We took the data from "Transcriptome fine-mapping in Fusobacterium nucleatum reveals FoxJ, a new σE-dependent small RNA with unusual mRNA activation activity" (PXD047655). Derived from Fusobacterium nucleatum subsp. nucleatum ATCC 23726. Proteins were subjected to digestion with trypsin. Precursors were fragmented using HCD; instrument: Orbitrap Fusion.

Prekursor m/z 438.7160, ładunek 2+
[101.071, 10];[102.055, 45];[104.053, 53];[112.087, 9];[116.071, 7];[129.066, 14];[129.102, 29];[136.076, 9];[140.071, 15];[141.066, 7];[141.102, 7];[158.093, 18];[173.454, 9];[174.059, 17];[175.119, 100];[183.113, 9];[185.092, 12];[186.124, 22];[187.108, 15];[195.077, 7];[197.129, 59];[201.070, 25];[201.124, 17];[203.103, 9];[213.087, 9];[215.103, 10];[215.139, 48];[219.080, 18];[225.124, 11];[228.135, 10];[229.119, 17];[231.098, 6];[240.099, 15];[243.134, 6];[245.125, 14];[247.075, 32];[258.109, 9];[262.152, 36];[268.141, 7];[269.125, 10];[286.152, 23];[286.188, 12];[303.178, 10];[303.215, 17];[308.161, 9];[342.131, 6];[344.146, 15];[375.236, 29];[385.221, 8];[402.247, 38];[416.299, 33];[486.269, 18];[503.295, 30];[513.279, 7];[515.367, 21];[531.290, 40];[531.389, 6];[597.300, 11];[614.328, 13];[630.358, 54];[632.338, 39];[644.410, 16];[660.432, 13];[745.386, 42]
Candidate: MDVEVQR
Assignment confidence: near certain
PTMs: none | Chemical formula: C35H61N11O13S | Calculated monoisotopic mass: 875.4171 Da | Error: +0.4 ppm | Intensity explained: 40% | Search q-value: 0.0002 | Taxon: Fusobacterium nucleatum
Peak annotations:
imm Q 101.071
imm E 102.055
imm M 104.053
imm R-NH3 112.087
y1-NH3 158.093
y1 175.119
a2 219.080
b2 247.075
y2-NH3 286.152
y2 303.178
internal DVE 344.146
y3-NH3 385.221
y3 402.247
y4-H2O 513.279
y4 531.290
y5 630.358
y6 745.386